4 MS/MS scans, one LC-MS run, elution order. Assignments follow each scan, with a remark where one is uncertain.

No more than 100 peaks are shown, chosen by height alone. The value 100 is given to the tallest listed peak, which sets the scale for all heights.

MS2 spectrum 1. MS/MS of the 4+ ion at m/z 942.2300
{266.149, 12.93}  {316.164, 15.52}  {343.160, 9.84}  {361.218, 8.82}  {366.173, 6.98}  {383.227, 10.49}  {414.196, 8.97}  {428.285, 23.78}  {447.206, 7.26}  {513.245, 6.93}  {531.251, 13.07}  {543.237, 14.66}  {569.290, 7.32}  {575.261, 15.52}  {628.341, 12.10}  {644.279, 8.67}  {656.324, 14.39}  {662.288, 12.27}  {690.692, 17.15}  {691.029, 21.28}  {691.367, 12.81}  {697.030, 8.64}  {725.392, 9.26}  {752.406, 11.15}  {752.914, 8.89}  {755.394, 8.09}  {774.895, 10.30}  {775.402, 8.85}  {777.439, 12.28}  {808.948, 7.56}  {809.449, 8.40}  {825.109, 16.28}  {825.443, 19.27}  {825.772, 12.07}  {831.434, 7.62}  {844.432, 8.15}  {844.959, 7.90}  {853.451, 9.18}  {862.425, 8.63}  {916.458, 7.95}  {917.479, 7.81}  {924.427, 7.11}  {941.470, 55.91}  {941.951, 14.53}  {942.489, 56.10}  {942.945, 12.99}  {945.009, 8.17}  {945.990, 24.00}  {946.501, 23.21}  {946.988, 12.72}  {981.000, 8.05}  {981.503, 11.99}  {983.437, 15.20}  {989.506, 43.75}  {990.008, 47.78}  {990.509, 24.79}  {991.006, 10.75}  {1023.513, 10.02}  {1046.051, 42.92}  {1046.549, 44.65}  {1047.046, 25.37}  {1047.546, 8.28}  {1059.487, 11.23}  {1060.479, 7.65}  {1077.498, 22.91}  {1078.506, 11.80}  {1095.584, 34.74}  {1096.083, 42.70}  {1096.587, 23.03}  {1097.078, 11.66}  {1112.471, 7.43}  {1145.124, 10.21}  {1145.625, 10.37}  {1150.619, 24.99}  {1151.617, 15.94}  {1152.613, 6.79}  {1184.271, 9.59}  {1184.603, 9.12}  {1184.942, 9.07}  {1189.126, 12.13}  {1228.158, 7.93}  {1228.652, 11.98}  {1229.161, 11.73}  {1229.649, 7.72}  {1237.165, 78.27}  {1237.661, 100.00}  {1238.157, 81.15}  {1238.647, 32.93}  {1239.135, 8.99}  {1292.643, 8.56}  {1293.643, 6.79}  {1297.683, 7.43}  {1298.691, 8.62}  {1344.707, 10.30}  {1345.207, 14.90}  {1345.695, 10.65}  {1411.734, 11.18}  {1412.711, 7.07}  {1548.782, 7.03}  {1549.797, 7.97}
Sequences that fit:
#1 SQPAFMQSSLSQPSVVLSGTAIHNFPTVQHQELAK picked at isotope +1 - fairly confident
Explained peaks: [(725.39, "y6"), (853.45, "y7 +Q"), (1150.62, "y10 +PTV"), (1297.68, "y11 +F"), (1411.73, "y12 +N"), (1548.78, "y13 +H"), (774.90, "y13^2+"), (831.43, "y14^2+ +I"), (917.48, "y16^2+ +TA"), (945.99, "y17^2+ +G"), (989.51, "y18^2+ +S"), (1046.05, "y19^2+ +L"), (1095.58, "y20^2+ +V"), (1145.12, "y21^2+ +V"), (1237.17, "y23^2+ +PS"), (825.11, "y23^3+"), (1344.71, "y25^2+ +SQ"), (531.25, "b5"), (662.29, "b6 +M"), (1077.50, "b10"), (1228.16, "y23-H2O^2+"), (366.17, "b4-H2O"), (513.25, "b5-H2O"), (644.28, "b6-H2O"), (1059.49, "b10-H2O"), (316.16, "int(PAF)"), (383.23, "int(PSVV)"), (447.21, "int(PAFM)"), (575.26, "int(PAFMQ)"), (775.40, "y13^2+ iso1"), (825.44, "y23^3+ iso1"), (825.77, "y23^3+ iso2"), (990.01, "y18^2+ iso1"), (990.51, "y18^2+ iso2"), (991.01, "y18^2+ iso3"), (1046.55, "y19^2+ iso1"), (1047.05, "y19^2+ iso2"), (1047.55, "y19^2+ iso3"), (1078.51, "b10 iso1"), (1096.08, "y20^2+ iso1"), (1096.59, "y20^2+ iso2"), (1145.63, "y21^2+ iso1"), (1151.62, "y10 iso1"), (1152.61, "y10 iso2"), (1228.65, "y23-H2O^2+ iso1"), (1229.16, "y23-H2O^2+ iso2"), (1237.66, "y23^2+ iso1"), (1238.16, "y23^2+ iso2"), (1298.69, "y11 iso1"), (1345.21, "y25^2+ iso1"), (1549.80, "y13 iso1")]

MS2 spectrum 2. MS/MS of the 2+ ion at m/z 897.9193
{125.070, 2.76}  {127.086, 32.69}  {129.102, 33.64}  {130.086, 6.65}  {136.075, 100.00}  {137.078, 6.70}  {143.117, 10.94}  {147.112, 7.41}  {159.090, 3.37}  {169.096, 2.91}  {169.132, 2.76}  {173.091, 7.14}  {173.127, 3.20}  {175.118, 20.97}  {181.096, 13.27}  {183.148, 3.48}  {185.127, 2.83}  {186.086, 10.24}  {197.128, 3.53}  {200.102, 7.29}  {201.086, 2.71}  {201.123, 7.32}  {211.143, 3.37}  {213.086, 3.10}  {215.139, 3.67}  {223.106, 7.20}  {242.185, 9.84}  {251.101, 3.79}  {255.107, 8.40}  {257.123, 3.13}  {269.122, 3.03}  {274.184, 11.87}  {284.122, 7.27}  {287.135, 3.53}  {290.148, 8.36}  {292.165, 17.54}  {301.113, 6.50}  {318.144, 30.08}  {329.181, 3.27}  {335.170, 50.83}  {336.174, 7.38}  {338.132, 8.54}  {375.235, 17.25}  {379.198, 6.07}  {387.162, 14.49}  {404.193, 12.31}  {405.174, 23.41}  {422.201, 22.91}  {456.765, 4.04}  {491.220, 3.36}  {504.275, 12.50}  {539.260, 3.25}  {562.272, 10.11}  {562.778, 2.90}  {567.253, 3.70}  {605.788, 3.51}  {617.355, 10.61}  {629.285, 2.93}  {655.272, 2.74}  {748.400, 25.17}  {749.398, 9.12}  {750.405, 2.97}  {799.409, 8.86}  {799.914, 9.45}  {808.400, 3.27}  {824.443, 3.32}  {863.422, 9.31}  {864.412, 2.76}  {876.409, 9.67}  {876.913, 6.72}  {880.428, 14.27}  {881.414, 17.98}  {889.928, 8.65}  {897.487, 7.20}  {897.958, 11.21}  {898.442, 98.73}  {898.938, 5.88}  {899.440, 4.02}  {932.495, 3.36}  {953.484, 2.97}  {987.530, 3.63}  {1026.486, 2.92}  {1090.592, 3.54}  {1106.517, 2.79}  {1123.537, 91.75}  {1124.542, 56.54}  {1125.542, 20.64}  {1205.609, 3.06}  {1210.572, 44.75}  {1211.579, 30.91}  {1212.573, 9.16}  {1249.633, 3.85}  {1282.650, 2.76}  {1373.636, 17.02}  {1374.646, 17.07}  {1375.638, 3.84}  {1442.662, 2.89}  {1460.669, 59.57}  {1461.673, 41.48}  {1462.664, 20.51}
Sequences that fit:
#1 [Carbamyl]-YKSYSPYDMLESIR - fairly confident
Explained peaks: [(175.12, "y1 +R"), (375.24, "y3 +SI"), (504.28, "y4 +E"), (617.36, "y5 +L"), (748.40, "y6 +M"), (863.42, "y7 +D"), (1026.49, "y8 +Y"), (1123.54, "y9 +P"), (562.27, "y9^2+"), (1210.57, "y10 +S"), (605.79, "y10^2+"), (1373.64, "y11 +Y"), (1460.67, "y12 +S"), (335.17, "b2 +[Carbamyl]-YK"), (422.20, "b3 +S"), (1106.52, "y9-NH3"), (1442.66, "y12-H2O"), (318.14, "b2-NH3"), (404.19, "b3-H2O"), (405.17, "b3-NH3"), (567.25, "b4-H2O"), (655.27, "b5-NH3"), (173.13, "int(SI-CO)"), (201.12, "int(SI)"), (223.11, "int(SY-CO)"), (251.10, "int(SY)"), (338.13, "int(SYS)"), (379.20, "int(KSY)"), (136.08, "imm. Y"), (137.08, "imm. Y iso1"), (336.17, "b2 iso1"), (562.78, "y9^2+ iso1"), (749.40, "y6 iso1"), (750.41, "y6 iso2"), (1124.54, "y9 iso1"), (1125.54, "y9 iso2"), (1211.58, "y10 iso1"), (1212.57, "y10 iso2"), (1374.65, "y11 iso1"), (1375.64, "y11 iso2"), (1461.67, "y12 iso1"), (1462.66, "y12 iso2")]

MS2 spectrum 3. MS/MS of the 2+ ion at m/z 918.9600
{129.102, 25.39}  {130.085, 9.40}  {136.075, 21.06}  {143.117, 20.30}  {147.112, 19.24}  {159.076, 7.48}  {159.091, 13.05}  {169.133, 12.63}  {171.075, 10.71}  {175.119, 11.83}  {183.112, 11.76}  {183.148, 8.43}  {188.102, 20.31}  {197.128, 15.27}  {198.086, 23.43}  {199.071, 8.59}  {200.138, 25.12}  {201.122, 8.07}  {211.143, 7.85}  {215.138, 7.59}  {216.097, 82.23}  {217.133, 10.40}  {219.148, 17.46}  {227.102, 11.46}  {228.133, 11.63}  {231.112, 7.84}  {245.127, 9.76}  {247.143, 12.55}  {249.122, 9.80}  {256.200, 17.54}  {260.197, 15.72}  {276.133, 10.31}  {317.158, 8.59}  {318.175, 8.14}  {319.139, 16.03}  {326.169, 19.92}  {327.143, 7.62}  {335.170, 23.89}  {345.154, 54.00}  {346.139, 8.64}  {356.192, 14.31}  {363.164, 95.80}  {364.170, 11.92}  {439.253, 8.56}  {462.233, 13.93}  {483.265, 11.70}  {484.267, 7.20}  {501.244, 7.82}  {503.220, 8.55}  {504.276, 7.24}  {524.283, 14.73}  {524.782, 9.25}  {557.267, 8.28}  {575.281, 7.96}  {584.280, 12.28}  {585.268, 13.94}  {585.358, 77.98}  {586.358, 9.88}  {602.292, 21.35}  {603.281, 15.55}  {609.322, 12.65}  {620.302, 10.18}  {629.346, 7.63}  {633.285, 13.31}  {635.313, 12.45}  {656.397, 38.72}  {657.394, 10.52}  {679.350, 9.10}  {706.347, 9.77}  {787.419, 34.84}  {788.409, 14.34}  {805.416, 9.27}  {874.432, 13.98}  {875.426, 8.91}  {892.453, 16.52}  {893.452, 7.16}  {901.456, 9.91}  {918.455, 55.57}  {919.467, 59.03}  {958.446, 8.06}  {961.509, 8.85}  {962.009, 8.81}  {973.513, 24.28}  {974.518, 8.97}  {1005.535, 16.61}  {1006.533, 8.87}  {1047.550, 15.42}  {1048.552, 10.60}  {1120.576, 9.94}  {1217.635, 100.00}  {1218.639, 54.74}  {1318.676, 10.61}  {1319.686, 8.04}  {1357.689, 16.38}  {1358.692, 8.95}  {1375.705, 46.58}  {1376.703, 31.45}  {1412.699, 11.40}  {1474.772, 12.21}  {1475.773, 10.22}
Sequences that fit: unassigned

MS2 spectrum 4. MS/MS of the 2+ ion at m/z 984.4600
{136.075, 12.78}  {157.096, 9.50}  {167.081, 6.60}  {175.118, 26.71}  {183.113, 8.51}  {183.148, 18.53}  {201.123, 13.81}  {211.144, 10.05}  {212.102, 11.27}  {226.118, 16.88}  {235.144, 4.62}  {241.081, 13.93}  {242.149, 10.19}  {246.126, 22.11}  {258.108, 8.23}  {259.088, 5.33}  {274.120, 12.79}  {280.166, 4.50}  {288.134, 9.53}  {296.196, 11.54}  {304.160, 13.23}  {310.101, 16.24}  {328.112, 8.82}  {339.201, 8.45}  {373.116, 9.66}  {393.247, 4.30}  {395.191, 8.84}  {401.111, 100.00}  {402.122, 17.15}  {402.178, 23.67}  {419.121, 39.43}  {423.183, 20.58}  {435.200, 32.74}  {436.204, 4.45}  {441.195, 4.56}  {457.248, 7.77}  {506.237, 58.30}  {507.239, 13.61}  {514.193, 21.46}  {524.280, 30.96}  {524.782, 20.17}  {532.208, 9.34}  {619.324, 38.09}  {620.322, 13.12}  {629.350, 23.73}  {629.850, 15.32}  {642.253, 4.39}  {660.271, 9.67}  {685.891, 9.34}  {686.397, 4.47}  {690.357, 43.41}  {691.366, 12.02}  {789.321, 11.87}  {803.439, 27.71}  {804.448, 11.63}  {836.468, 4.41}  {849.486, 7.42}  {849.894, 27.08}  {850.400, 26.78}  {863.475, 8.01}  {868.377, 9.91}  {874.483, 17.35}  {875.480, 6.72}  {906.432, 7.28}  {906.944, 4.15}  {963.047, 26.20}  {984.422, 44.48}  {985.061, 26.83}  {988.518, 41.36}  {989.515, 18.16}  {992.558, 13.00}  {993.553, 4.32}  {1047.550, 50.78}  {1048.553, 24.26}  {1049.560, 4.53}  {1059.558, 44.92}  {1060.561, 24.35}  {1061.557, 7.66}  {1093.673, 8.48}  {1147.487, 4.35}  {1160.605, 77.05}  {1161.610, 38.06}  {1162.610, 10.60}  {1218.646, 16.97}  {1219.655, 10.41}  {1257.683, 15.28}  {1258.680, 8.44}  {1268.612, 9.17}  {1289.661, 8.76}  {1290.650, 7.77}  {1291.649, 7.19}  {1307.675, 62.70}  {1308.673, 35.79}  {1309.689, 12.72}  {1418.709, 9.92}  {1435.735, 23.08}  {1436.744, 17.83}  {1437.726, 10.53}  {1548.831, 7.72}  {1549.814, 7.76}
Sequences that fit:
#1 EEC[Carbamidomethyl]LQFTANALALAMER picked at isotope +1 - fairly confident
Explained peaks: [(175.12, "y1 +R"), (304.16, "y2 +E"), (435.20, "y3 +M"), (506.24, "y4 +A"), (619.32, "y5 +L"), (690.36, "y6 +A"), (803.44, "y7 +L"), (874.48, "y8 +A"), (988.52, "y9 +N"), (1059.56, "y10 +A"), (1160.61, "y11 +T"), (1307.68, "y12 +F"), (1435.74, "y13 +Q"), (1548.83, "y14 +L"), (259.09, "b2 +EE"), (419.12, "b3 +C[Carbamidomethyl]"), (532.21, "b4 +L"), (660.27, "b5 +Q"), (1289.66, "y12-H2O"), (1418.71, "y13-NH3"), (241.08, "b2-H2O"), (401.11, "b3-H2O"), (514.19, "b4-H2O"), (642.25, "b5-H2O"), (789.32, "b6-H2O"), (242.15, "int(LQ)"), (246.13, "int(C[Carbamidomethyl]L-CO)"), (274.12, "int(C[Carbamidomethyl]L)"), (402.18, "int(C[Carbamidomethyl]LQ)"), (436.20, "y3 iso1"), (507.24, "y4 iso1"), (620.32, "y5 iso1"), (691.37, "y6 iso1"), (804.45, "y7 iso1"), (875.48, "y8 iso1"), (989.52, "y9 iso1"), (1060.56, "y10 iso1"), (1061.56, "y10 iso2"), (1161.61, "y11 iso1"), (1162.61, "y11 iso2"), (1308.67, "y12 iso1"), (1436.74, "y13 iso1")]

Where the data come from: Sample: Homo sapiens. Conditions of this sample: material: glioblastoma cell line cells. MS/MS fragmentation: HCD.